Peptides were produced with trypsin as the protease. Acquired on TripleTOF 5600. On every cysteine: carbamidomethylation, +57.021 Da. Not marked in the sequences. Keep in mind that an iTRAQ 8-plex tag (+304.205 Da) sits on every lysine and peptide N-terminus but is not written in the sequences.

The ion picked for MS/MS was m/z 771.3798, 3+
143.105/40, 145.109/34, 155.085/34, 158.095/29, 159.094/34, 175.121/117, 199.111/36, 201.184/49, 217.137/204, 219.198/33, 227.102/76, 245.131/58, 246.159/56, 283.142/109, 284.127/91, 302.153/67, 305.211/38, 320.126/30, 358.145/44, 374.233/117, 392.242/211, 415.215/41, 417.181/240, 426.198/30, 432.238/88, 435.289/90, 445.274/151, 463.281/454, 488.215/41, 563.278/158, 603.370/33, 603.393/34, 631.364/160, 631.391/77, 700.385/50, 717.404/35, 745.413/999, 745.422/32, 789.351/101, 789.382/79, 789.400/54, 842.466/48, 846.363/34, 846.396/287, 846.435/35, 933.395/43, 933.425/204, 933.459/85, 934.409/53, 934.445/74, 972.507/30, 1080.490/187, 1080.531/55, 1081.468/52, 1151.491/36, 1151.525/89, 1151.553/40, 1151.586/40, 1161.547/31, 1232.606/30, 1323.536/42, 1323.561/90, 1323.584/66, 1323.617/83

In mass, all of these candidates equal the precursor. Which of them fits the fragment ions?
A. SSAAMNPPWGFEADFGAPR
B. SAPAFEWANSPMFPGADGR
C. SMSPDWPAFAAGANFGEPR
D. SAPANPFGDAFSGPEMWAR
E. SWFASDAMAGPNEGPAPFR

Select D (SAPANPFGDAFSGPEMWAR). Number of matched b and y ions: 3 for A, 4 for B, 3 for C, 16 for D and 2 for E.

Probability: 99%
Marked peaks: 158.10 [y1-NH3] | 159.09 [imm. W] | 175.12 [y1] | 227.10 [internal-PE] | 246.16 [y2] | 283.14 [internal-PAN] | 305.21 [intact tag] | 320.13 [internal-FGD] | 358.15 [internal-PEM] | 392.24 [b1] | 415.22 [y3-NH3] | 432.24 [y3] | 435.29 [a2] | 445.27 [b2-H2O] | 463.28 [b2] | 488.22 [internal-PFGDA] | 563.28 [y4] | 631.36 [b4] | 745.41 [b5] | 789.38 [y6] | 842.47 [b6] | 846.40 [y7] | 933.43 [y8] | 972.51 [b7-NH3] | 1080.49 [y9] | 1151.53 [y10] | 1232.61 [b10] | 1323.58 [y12]